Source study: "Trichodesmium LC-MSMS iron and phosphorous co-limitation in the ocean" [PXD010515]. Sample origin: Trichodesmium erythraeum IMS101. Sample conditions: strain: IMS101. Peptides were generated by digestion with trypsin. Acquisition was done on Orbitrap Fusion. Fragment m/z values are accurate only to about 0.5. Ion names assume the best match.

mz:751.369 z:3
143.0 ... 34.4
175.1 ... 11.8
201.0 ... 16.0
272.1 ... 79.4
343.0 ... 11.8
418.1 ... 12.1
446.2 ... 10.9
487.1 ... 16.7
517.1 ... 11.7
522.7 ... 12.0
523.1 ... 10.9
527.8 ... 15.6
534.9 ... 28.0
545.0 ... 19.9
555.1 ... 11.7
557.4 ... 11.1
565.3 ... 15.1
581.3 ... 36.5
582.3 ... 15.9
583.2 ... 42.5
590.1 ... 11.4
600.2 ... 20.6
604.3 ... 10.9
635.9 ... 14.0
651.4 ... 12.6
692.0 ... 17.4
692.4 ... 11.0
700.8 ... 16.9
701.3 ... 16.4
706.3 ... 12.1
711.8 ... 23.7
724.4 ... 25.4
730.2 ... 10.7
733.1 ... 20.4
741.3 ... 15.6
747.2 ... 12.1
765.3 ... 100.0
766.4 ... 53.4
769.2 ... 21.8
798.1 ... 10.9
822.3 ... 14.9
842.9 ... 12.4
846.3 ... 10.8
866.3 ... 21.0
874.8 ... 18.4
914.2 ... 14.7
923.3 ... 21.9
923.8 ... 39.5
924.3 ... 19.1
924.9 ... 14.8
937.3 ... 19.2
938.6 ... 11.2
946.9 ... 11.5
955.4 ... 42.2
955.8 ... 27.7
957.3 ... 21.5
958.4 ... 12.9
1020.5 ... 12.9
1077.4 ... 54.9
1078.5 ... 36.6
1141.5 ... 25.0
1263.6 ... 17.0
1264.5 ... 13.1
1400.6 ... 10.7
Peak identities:
* 143.0 = b2
* 175.1 = y1
* 272.1 = y2
* 343.0 = b4
* 581.3 = y5
* 582.3 = y5 13C
* 733.1 = y13++
* 765.3 = y7
* 766.4 = y7 13C
* 842.9 = y15++
* 866.3 = y8
* 937.3 = y9
* 955.4 = y18++
* 1141.5 = y11
ID: AAEAPGAGYHWGM[+15.9949]ATPSPVLPR
Chance of being right: 0.99
Modifications: oxidation on M13
Calculated mass: 2251.0844 Da
Intensity explained: 35%
Backbone bonds with an ion: 11 of 21
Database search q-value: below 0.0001
Protein: IMP dehydrogenase subunit (Tery_3306, Q10ZB2)
Taxon: Trichodesmium erythraeum
Observed mass: 2251.085 Da
Order not fixed by the main ion series: E3-A4, P5-A7, G8-Y9, H10-W11, G12-M13, P16-S17, P18-L20